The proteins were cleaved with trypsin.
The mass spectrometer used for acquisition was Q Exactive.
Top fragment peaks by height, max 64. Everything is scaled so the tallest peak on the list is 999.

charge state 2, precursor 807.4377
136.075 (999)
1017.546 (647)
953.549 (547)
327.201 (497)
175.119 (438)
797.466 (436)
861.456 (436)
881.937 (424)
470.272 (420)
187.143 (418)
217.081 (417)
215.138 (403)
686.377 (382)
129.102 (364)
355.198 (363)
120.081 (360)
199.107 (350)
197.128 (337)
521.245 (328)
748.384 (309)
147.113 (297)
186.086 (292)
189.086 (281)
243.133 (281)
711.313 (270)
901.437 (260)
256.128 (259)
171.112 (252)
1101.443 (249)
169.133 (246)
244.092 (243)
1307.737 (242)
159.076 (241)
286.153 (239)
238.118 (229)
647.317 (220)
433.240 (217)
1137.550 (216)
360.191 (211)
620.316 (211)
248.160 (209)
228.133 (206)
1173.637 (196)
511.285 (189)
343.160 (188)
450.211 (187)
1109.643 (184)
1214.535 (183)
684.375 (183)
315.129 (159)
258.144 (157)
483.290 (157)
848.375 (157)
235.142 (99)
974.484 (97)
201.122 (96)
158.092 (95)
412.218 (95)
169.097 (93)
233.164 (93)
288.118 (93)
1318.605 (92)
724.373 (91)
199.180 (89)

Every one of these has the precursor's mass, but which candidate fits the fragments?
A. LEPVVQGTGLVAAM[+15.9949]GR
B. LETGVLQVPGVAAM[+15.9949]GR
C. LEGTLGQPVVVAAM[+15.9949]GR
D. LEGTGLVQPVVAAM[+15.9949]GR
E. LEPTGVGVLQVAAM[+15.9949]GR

Choice E, LEPTGVGVLQVAAM[+15.9949]GR. Ion types: b and y; matched: 6 for A, 6 for B, 6 for C, 6 for D and 9 for E.

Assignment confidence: 99%
Fragment matches:
- y1-NH3, 158.092
- y1, 175.119
- a2, 215.138
- int PTG-H2O, 238.118
- b2, 243.133
- int PTG, 256.128
- int TGV, 258.144
- int PTGV, 355.198
- int PTGVG, 412.218
- y4, 450.211
- int PTGVGV, 511.285
- y5, 521.245
- y6, 620.316
- y7-CH4SO, 684.375
- y14++, 686.377
- y8, 861.456
- y10-CH4SO, 953.549
- y10, 1017.546
- y12-CH4SO, 1109.643
- y12, 1173.637
- y14-CH4SO, 1307.737